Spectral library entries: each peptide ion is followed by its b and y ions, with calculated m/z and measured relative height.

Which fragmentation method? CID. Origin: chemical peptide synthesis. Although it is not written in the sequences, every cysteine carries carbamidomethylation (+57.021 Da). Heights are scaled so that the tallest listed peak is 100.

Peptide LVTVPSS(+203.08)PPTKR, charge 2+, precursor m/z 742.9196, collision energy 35
(314.207,8) b3
(413.276,4) b4
(536.785,32) y8++
(586.320,7) y9++
(598.367,2) y5
(636.843,9) y10++
(686.378,2) y11++
(888.479,3) y6
(975.511,3) y7
(1072.563,100) y8
(1171.632,1) y9
(1272.679,2) y10

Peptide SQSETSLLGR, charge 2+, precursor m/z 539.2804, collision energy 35
(175.119,3) y1
(216.098,27) b2
(232.140,14) y2
(303.130,4) b3
(345.224,27) y3
(431.735,1) y8++
(432.173,8) b4
(458.309,15) y4
(495.764,3) y9++
(533.220,1) b5
(545.341,11) y5
(620.252,3) b6
(646.388,25) y6
(733.336,10) b7
(775.431,14) y7
(846.420,10) b8
(862.463,100) y8
(903.442,3) b9

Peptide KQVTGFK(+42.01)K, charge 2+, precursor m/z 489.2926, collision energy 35
(147.113,7) y1
(229.142,2) b4++
(257.161,7) b2
(257.653,6) b5++
(261.158,2) y4++
(311.682,6) y5++
(317.218,20) y2
(331.187,2) b6++
(356.229,16) b3
(416.240,40) b7++
(425.245,7) y7++
(457.277,23) b4
(464.287,10) y3
(514.298,4) b5
(521.308,25) y4
(622.356,58) y5
(661.367,14) b6
(721.424,95) y6
(831.472,44) b7
(849.483,100) y7

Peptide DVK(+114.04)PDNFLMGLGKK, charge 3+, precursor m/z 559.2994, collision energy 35
(215.103,4) b2
(317.191,2) y6++
(332.229,1) y3
(373.733,2) y7++
(445.313,1) y4
(447.267,1) y8++
(457.241,26) b3
(465.719,2) b7++
(502.335,11) y5
(504.289,5) y9++
(587.782,1) b9++
(610.329,83) y11++
(633.375,13) y6
(669.320,2) b5
(701.345,1) b12++
(731.398,100) y12++
(746.459,5) y7
(765.393,1) b13++
(783.363,1) b6
(930.432,2) b7

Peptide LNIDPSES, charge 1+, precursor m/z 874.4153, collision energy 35
(322.124,2) y3
(341.218,1) b3
(419.177,78) y4
(456.245,8) b4
(534.204,19) y5
(553.298,2) b5
(640.330,8) b6
(647.288,8) y6
(761.331,4) y7
(769.373,100) b7

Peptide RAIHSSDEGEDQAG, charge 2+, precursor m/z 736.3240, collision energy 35
(275.135,2) y3
(390.162,2) y4
(448.715,2) b8++
(541.747,5) b10++
(565.320,24) b5
(566.213,3) y11++
(576.226,4) y6
(599.260,24) b11++
(652.353,7) b6
(658.273,2) y13++
(663.289,89) b12++
(698.808,100) b13++
(705.269,6) y7
(767.379,16) b7
(820.296,2) y8
(896.422,13) b8
(907.328,7) y9
(953.444,3) b9
(1082.486,13) b10
(1197.513,18) b11

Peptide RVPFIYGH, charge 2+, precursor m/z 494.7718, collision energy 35
(156.077,61) y1
(213.098,27) y2
(245.126,5) y4++
(250.653,3) b4++
(256.177,9) b2
(353.230,4) b3
(367.187,2) y6++
(376.162,33) y3
(388.726,3) b6++
(416.721,3) y7++
(417.237,4) b7++
(489.246,7) y4
(500.298,5) b4
(613.382,54) b5
(636.314,4) y5
(733.367,16) y6
(776.445,46) b6
(832.435,10) y7
(833.467,100) b7

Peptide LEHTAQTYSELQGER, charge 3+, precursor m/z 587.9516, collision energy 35
(175.119,4) y1
(243.134,4) b2
(245.124,3) y4++
(301.666,12) y5++
(304.162,9) y2
(340.672,3) b6++
(361.183,97) y3
(366.188,3) y6++
(380.193,3) b3
(391.196,5) b7++
(409.704,17) y7++
(472.727,35) b8++
(481.241,8) b4
(489.242,100) y4
(491.235,14) y8++
(516.243,23) b9++
(541.759,8) y9++
(552.278,8) b5
(580.765,4) b10++
(602.326,62) y5
(605.789,5) y10++
(637.307,50) b11++
(680.336,14) b6
(691.831,1) y12++
(701.336,90) b12++
(729.847,10) b13++
(731.368,31) y6
(760.360,5) y13++
(781.384,19) b7
(794.368,16) b14++
(818.400,83) y7
(944.447,18) b8
(981.464,7) y8
(1031.479,5) b9
(1082.511,2) y9
(1160.522,10) b10
(1273.606,3) b11

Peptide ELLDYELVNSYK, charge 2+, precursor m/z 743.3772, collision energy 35
(243.134,10) b2
(310.176,12) y2
(356.218,6) b3
(397.208,24) y3
(471.245,9) b4
(508.258,2) y8++
(511.251,100) y4
(610.320,63) y5
(622.314,25) y10++
(634.308,16) b5
(678.856,1) y11++
(723.404,70) y6
(763.351,14) b6
(852.446,90) y7
(876.435,16) b7
(975.503,32) b8
(1015.509,68) y8
(1089.546,9) b9
(1130.536,67) y9
(1176.578,5) b10
(1243.620,39) y10
(1339.642,3) b11

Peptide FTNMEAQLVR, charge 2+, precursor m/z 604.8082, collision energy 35
(175.119,15) y1
(249.123,14) b2
(274.187,16) y2
(358.208,6) y6++
(363.166,15) b3
(387.271,27) y3
(423.729,4) y7++
(480.750,16) y8++
(494.207,9) b4
(515.330,20) y4
(531.274,9) y9++
(586.367,100) y5
(623.249,9) b5
(694.286,6) b6
(715.410,42) y6
(822.345,11) b7
(846.450,18) y7
(935.429,6) b8
(960.493,33) y8
(1034.498,27) b9
(1061.541,3) y9

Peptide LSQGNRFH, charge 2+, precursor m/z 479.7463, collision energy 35
(156.077,26) y1
(201.123,7) b2
(287.148,3) y4++
(303.145,13) y2
(315.659,9) y5++
(329.182,6) b3
(379.688,95) y6++
(386.203,15) b4
(402.212,55) b7++
(423.204,100) y7++
(459.246,29) y3
(500.246,4) b5
(573.289,18) y4
(630.311,51) y5
(656.347,23) b6
(758.369,21) y6
(803.416,56) b7
(845.401,9) y7